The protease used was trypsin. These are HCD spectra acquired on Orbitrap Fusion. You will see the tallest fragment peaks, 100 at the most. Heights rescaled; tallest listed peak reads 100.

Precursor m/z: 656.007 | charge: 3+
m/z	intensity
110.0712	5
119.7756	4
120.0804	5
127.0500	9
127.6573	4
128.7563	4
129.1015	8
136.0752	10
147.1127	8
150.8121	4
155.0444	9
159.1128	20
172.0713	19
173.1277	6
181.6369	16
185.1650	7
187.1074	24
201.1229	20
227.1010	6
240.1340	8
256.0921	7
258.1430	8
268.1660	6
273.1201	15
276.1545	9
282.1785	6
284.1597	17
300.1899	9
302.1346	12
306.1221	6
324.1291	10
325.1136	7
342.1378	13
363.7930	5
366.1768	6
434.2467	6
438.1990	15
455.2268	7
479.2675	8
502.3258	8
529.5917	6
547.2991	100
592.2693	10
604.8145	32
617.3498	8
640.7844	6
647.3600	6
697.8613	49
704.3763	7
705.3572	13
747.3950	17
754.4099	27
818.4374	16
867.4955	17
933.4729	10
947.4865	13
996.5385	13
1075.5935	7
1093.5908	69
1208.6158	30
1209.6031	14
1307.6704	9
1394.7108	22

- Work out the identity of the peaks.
  y1 +K (147.1127) | y2 +E (276.1545) | y4 +LI (502.3258) | y5 +D (617.3498) | y6 +H (754.4099) | y7 +I (867.4955) | y7++ (434.2467) | y8 +E (996.5385) | y9 +P (1093.5908) | y9++ (547.2991) | y10 +D (1208.6158) | y10++ (604.8145) | y11 +V (1307.6704) | y12 +S (1394.7108) | y12++ (697.8613) | y13++ +V (747.3950) | b2 +GN (172.0713) | b3 +T (273.1201) | y1-H2O (129.1015) | y2-H2O (258.1430) | y9-H2O (1075.5935) | b2-NH3 (155.0444) | b3-NH3 (256.0921) | b4-H2O (342.1378) | b5-H2O (455.2268) | internal VS-CO (159.1128) | internal SL-CO (173.1277) | internal VS (187.1074) | internal SL (201.1229) | internal PE (227.1010) | internal SLV-H2O (282.1785) | internal SLV (300.1899) | internal SVD (302.1346) | internal IHD (366.1768) | internal PEIHD (592.2693) | internal PEIHDL (705.3572) | imm(H) (110.0712)

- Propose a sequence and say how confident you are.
  GNTSLVSVDPEIHDLIEK
Est. probability: 0.99